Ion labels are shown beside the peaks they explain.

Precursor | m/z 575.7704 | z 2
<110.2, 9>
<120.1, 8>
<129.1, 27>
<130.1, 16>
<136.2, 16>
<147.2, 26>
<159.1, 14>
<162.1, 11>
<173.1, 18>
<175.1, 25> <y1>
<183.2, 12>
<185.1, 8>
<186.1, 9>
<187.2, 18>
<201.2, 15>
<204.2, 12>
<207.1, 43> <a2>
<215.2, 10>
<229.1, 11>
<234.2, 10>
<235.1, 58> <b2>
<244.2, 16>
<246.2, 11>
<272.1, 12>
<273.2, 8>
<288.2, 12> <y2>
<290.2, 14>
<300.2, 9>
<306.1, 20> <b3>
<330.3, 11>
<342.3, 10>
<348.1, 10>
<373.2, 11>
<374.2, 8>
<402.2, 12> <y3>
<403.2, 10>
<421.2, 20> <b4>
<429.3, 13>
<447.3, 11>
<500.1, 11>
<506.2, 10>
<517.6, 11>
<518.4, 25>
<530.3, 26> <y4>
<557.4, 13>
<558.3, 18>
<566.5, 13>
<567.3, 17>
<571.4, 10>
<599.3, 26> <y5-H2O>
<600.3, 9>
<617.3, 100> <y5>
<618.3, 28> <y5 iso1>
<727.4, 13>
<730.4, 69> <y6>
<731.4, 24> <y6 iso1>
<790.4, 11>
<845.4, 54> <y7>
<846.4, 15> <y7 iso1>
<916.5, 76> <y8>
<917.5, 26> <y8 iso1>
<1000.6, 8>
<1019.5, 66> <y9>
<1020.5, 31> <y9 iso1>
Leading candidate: MCADLSQNLR
Assignment confidence: 99%
Close rivals: nothing close
Modifications: none
Chemical formula: C45H79N15O16S2
Theoretical neutral mass: 1149.5271 Da
Precursor mass error: -0.7 ppm
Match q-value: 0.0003
Source protein: Histocompatibility antigen 60a (H60a, Q3TDZ7)
Residues: 72-81
Organism: Mus musculus

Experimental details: The analysed material came from Mus musculus. Cell surface proteins biotinylated with Sulfo-NHS-SS-biotin and enriched, then digested; about 1 µg loaded on Evotips and separated on an Evosep One (15 cm column, 44 min) coupled to an Orbitrap Fusion Lumos, positive mode, with ion trap CID MS2. The sample: material: pancreatic cancer cells; genotype: wild type (parental); extract: cell surface biotinylation enrichment. The digest was prepared with trypsin. Run on Orbitrap Fusion Lumos, fragmented with HCD. Fragment masses are of low resolution, good to about 0.5 m/z.